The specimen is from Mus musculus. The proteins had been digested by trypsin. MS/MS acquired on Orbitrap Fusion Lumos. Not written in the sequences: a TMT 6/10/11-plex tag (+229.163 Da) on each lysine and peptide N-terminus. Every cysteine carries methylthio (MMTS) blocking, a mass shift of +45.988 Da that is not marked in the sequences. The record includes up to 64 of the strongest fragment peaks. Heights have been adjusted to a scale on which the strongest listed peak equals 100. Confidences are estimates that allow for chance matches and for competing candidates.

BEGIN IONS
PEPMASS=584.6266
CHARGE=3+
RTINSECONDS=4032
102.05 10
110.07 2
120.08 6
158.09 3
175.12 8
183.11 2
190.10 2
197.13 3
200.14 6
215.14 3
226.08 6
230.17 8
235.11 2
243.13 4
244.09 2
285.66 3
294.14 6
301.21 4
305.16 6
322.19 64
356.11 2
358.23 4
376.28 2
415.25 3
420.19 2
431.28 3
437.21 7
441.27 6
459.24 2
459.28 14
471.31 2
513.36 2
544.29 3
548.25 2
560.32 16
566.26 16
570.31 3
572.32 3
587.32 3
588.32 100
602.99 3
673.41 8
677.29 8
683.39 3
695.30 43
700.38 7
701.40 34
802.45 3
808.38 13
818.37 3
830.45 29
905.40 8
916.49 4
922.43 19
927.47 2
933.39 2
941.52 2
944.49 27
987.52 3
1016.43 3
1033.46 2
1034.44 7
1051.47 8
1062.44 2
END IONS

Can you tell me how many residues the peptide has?
Its length is 13 residues.

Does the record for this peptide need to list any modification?
Yes. Mods: deamidation on Q4.

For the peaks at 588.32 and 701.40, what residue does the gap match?
The gap comes to 113.08. The residue that fits is leucine or isoleucine (L/I), residue mass 113.08.

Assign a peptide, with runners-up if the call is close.
1. AGTQ(+0.98)IENIEEDFR [0.99]

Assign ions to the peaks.
175.12 (y1) | 322.19 (y2) | 437.21 (y3) | 566.26 (y4) | 695.30 (y5) | 808.38 (y6) | 922.43 (y7) | 1051.47 (y8) | 301.21 (b1) | 358.23 (b2) | 459.28 (b3) | 588.32 (b4) | 701.40 (b5) | 830.45 (b6) | 944.49 (b7) | 158.09 (y1-NH3) | 305.16 (y2-NH3) | 420.19 (y3-NH3) | 548.25 (y4-H2O) | 677.29 (y5-H2O) | 905.40 (y7-NH3) | 1033.46 (y8-H2O) | 1034.44 (y8-NH3) | 441.27 (b3-H2O) | 570.31 (b4-H2O) | 683.39 (b5-H2O) | 927.47 (b7-NH3) | 431.28 (a3) | 560.32 (a4) | 673.41 (a5) | 802.45 (a6) | 916.49 (a7) | 215.14 (int(Q(+0.98)I-CO)) | 226.08 (int(EN-H2O)) | 243.13 (int(Q(+0.98)I)) | 244.09 (int(EN)) | 102.05 (imm(E)) | 120.08 (imm(F)) | 230.17 (tag ion)